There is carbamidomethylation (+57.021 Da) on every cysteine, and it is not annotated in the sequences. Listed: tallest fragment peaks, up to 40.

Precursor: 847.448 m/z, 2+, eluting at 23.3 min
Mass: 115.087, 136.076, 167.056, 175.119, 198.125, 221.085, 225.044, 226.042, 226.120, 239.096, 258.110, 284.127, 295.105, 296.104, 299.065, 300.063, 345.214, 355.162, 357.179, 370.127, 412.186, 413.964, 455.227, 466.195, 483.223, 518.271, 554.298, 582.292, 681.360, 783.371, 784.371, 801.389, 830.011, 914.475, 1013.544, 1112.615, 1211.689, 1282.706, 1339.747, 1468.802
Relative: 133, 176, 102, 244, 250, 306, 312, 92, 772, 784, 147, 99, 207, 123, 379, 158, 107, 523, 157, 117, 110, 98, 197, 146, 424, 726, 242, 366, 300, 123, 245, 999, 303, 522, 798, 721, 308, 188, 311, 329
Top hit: PQEGAVVVLPADSQQR
Match confidence: secure, 99%
Modifications: none | Chemical formula: C72H120N22O25 | Monoisotopic mass: 1692.8795 Da | Share of listed intensity explained: 73% | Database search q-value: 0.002 | From protein: Testis-expressed protein 10 (TEX10, Q9NXF1) | Specificity: one end was not made by the enzyme | Residues whose order the peaks leave open: P1-Q2, P10-D12, S13-Q15
Fragment matches: y1 at 175.119, a2 at 198.125, b2 at 226.120, int. QE at 258.110, int. PAD at 284.127, b3 at 355.162, int. EGAV at 357.179, b4 at 412.186, a5 at 455.227, b5-17 at 466.195, b5 at 483.223, y4 at 518.271, a6 at 554.298, b6 at 582.292, b7 at 681.360, y7-18 at 783.371, y7-17 at 784.371, y7 at 801.389, y8 at 914.475, y9 at 1013.544, y10 at 1112.615, y11 at 1211.689, y12 at 1282.706, y13 at 1339.747, y14 at 1468.802

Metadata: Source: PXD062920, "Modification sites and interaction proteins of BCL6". Organism: Homo sapiens. Proteins were subjected to digestion with trypsin. Recorded with HCD fragmentation (instrument: Orbitrap Fusion Lumos).